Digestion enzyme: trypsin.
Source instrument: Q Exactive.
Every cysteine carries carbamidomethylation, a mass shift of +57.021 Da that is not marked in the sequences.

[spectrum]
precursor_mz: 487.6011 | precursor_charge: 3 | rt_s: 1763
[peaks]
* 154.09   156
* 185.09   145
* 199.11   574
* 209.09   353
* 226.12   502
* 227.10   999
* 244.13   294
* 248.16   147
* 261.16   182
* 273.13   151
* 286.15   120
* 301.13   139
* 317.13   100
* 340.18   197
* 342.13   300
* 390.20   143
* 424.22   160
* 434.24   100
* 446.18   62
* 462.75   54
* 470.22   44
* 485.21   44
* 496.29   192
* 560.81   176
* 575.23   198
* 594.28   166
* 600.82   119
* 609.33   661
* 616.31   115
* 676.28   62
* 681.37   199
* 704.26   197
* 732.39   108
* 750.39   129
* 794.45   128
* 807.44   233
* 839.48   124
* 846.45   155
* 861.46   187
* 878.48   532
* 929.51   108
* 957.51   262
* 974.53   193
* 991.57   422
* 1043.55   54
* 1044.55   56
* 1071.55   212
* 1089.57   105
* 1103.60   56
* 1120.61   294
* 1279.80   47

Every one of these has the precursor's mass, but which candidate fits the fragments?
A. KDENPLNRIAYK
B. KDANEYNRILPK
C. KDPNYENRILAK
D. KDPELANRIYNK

D, which is KDPELANRIYNK. In terms of matched b and y ions, the counts are 2 for A, 2 for B, 4 for C and 13 for D.

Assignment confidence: confident, 99%
Assigned peaks: [(226.12, "b2-H2O"), (227.10, "b2-NH3"), (244.13, "b2"), (261.16, "y2"), (340.18, "internal-PEL"), (342.13, "internal-DPE"), (424.22, "y3"), (462.75, "b8^2+"), (470.22, "b4"), (496.29, "y8^2+"), (560.81, "y9^2+"), (600.82, "b10^2+"), (609.33, "y10^2+"), (681.37, "internal-PELANR"), (807.44, "y6"), (861.46, "y7-NH3"), (878.48, "y7"), (974.53, "y8-NH3"), (991.57, "y8"), (1120.61, "y9")]